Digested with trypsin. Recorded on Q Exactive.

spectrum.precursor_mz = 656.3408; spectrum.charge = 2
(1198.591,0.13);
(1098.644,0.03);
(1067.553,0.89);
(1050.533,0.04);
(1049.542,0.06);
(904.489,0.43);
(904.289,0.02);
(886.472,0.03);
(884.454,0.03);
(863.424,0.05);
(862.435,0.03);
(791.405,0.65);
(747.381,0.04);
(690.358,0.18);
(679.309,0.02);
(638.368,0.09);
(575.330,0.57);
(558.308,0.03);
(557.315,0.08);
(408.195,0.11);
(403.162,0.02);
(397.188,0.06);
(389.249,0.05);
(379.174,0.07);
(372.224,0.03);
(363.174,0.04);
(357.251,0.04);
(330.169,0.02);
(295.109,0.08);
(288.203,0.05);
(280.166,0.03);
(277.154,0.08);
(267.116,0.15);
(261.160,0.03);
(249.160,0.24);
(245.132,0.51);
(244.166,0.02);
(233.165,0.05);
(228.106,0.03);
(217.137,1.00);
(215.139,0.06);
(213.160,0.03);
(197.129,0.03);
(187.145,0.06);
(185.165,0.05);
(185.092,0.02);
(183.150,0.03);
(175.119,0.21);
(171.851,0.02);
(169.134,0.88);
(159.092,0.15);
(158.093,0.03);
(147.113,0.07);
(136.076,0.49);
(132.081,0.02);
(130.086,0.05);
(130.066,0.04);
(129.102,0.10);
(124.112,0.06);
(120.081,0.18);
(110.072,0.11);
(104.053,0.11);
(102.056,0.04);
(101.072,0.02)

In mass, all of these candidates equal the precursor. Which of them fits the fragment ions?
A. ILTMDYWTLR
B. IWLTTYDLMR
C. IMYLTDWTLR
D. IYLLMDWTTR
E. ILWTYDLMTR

It is C, IMYLTDWTLR.

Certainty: very high, 99%
Marked peaks: {"104.053": "imm M", "136.076": "imm Y", "158.093": "y1-NH3", "159.092": "imm W", "175.119": "y1", "187.145": "LT-CO internal", "197.129": "LT-H2O internal", "215.139": "LT internal", "217.137": "a2", "245.132": "b2", "249.160": "YL-CO internal", "267.116": "MY-CO internal", "277.154": "YL internal", "288.203": "y2", "295.109": "MY internal", "330.169": "LTD internal", "372.224": "y3-NH3", "389.249": "y3", "403.162": "TDW internal", "408.195": "b3", "557.315": "y4-H2O", "558.308": "y4-NH3", "575.330": "y4", "690.358": "y5", "791.405": "y6", "886.472": "y7-H2O", "904.489": "y7", "1049.542": "y8-H2O", "1050.533": "y8-NH3", "1067.553": "y8", "1198.591": "y9"}